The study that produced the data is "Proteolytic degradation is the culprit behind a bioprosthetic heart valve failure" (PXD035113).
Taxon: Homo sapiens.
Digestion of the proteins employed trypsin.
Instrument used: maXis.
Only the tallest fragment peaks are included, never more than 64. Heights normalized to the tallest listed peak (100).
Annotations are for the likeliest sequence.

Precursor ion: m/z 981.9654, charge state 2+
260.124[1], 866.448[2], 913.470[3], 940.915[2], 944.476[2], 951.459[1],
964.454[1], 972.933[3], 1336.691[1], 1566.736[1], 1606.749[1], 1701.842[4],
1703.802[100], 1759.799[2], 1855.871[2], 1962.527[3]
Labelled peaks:
y15 1703.802
b2 260.124
b14 1566.736
y14 1606.749
Likeliest peptide: [+57.0215]-TTPPMLDSDGSFFLYSK
Probability correct: 35%
Precursor neutral mass: 1961.916 Da